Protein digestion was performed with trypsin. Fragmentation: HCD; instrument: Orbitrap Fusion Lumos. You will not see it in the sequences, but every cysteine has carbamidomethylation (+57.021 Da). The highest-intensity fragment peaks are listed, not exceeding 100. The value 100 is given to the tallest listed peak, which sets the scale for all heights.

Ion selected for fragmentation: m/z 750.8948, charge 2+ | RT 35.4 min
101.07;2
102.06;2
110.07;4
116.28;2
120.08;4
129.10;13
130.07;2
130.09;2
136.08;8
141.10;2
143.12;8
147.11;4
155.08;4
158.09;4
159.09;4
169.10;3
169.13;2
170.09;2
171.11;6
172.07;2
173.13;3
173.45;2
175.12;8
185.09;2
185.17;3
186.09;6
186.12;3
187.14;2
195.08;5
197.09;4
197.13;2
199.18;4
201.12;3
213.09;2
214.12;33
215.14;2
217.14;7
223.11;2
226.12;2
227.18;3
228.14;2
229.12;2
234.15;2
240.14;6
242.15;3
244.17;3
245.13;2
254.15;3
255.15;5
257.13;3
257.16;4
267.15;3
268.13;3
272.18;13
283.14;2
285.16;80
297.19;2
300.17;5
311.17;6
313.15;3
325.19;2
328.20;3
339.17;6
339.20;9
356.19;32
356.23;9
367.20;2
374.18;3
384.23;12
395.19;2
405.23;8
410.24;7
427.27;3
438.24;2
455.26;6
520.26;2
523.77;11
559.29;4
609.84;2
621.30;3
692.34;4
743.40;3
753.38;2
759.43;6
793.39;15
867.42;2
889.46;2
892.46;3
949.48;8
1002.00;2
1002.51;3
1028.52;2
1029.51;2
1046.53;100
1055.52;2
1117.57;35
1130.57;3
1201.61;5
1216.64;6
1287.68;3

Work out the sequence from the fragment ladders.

The neutral mass calculated from the precursor m/z 750.8948 and charge 2+ is 1499.775 Da.

y series, read from the C-terminus, beginning at water plus a proton (19.018):
y1 175.12: +156.10 = R
y3 405.23: +230.11 = a gap that may be E + T, or M + V (this step gives no order)
y4 520.26: +115.03 = D
y5 621.30: +101.04 = T
y6 692.34: +71.04 = A
y7 793.39: +101.05 = T
y8 892.46: +99.07 = V
y9 949.48: +57.02 = G
y10 1046.53: +97.05 = P
y11 1117.57: +71.04 = A
y12 1216.64: +99.07 = V
y13 1287.68: +71.04 = A
Beyond the last y ion, up to the whole peptide (MH+): 213.10 = a gap that may be N + V (this step gives no order)

b ions read from the N-terminal end; the starting point is a proton (1.007):
b2 214.12: +213.11 = a gap that may be G + R, or N + V (this step gives no order)
b3 285.16: +71.04 = A
b4 384.23: +99.07 = V
b5 455.26: +71.03 = A

These singly charged ions give only part of the sequence: [213.11 Da]AVAPGVTATD[230.11 Da]R.

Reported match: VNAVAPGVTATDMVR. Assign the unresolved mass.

The gap of 213.11 is VN, calculated 213.111.
The gap of 230.11 is MV, calculated 230.109.
Calculated mass 1499.777 Da; observed 1499.775 Da.

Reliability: almost certain
Assignments: 175.12 is y_1+ | 405.23 is y_3+ | 520.26 is y_4+ | 621.30 is y_5+ | 692.34 is y_6+ | 793.39 is y_7+ | 892.46 is y_8+ | 949.48 is y_9+ | 1046.53 is y_10+ | 523.77 is y_10++ | 1117.57 is y_11+ | 559.29 is y_11++ | 1216.64 is y_12+ | 1287.68 is y_13+ | 214.12 is b_2+ | 285.16 is b_3+ | 384.23 is b_4+ | 455.26 is b_5+ | 158.09 is y_1-NH3+ | 1028.52 is y_10-H2O+ | 1029.51 is y_10-NH3+ | 197.09 is b_2-NH3+ | 267.15 is b_3-H2O+ | 268.13 is b_3-NH3+ | 367.20 is b_4-NH3+ | 438.24 is b_5-NH3+ | 186.12 is a_2+ | 257.16 is a_3+ | 356.23 is a_4+ | 427.27 is a_5+ | 141.10 is int AP-CO | 143.12 is int AV-CO | 155.08 is int PG | 169.10 is int AP | 171.11 is int AV | 173.13 is int VT-CO | 186.09 is int NA | 201.12 is int VT | 226.12 is int APG | 242.15 is int AVA | 254.15 is int PGV | 325.19 is int VAPG | 339.20 is int AVAP | 356.19 is int NAVA